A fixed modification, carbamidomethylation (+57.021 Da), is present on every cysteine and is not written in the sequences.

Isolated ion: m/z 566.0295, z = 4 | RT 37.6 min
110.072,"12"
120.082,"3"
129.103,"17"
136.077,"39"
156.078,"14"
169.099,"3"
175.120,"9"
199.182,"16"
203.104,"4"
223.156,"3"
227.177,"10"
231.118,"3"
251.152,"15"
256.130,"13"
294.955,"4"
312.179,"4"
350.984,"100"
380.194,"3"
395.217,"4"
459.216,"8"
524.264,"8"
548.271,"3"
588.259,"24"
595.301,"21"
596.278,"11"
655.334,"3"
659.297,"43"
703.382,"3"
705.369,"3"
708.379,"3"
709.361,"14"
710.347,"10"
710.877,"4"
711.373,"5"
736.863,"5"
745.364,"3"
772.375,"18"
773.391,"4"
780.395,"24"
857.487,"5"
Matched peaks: 110.072 immonium H; 136.077 immonium Y; 175.120 y(1); 223.156 a(2); 251.152 b(2); 312.179 y(2); 380.194 b(3); 395.217 y(3)-CH4SO; 459.216 y(3); 524.264 y(4)-CH4SO; 588.259 y(4); 595.301 y(5)-CH4SO; 596.278 b(5); 659.297 y(5); 708.379 y(6)-CH4SO; 709.361 b(6); 745.364 b(13)++; 772.375 y(6); 780.395 b(7)
Putative peptide: HLESELAKTESTYLAEM[Oxidation]HR
Probability correct: 99%
Monoisotopic mass: 2260.0794 Da
Error: +4.2 ppm
Share of listed intensity explained: 53%
Bonds covered: 11 of 18
Organism: Homo sapiens
Observed mass: 2260.089 Da
Stretches of unproven order: H1-L2, S4-E5, K8-Y13

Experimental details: Species of origin: Homo sapiens. Proteolysis was carried out with trypsin. Fragmented using HCD.